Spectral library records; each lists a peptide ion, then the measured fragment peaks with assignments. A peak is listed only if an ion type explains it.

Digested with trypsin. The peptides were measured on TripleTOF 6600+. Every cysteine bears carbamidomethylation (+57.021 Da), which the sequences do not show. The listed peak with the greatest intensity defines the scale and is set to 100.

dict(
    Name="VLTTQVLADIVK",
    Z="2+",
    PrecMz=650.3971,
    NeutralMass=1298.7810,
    masses=[147.11,185.16,213.16,314.21,474.30,543.31,658.42,755.47,757.48,868.53,885.54,941.52,986.59,1054.62,1070.60,1087.64,1200.74],
    heights=[8,24,27,8,16,13,24,8,29,8,32,13,32,5,8,100,11],
    ann=["y1","a2","b2","b3","y4","b5","y6","b7","y7","y8-17","y8","b9","y9","b10","y10-17","y10","y11"]
)
Confidence: 99%

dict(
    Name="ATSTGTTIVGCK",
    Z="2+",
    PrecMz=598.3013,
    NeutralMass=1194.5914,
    masses=[145.10,173.09,242.11,343.16,364.17,463.23,512.25,677.36,835.44,936.47,1005.51,1023.52,1124.54],
    heights=[58,58,25,21,33,50,33,25,75,92,25,100,7],
    ann=["a2","b2","b3-18","b4-18","y3","y4","y10(2+)","y6","y8","y9","y10-18","y10","y11"]
)
Confidence: 99%